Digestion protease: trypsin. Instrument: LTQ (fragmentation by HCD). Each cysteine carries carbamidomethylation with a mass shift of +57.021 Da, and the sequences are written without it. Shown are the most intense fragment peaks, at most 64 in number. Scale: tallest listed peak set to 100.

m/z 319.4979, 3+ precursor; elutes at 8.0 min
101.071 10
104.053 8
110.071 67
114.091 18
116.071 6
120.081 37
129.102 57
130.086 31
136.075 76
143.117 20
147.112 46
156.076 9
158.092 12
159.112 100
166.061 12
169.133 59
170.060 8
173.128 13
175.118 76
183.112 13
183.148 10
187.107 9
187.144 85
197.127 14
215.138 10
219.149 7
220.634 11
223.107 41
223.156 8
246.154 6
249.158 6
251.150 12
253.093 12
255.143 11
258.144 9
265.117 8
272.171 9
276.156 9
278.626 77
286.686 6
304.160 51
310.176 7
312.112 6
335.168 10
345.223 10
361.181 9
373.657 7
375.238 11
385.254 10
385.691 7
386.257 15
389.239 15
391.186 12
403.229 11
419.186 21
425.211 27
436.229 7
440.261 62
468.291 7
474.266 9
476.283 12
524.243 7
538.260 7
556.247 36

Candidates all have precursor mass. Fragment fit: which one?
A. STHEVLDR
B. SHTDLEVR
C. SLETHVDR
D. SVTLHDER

Select D (SVTLHDER).

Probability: 99%
Assigned peaks: a2 159.112, y4++ 278.626, y1 175.118, H immonium 110.071, y2 304.160, y4 556.247, y3 419.186, y1-NH3 158.092, y5++ 335.168, b2 187.107, y6++ 385.691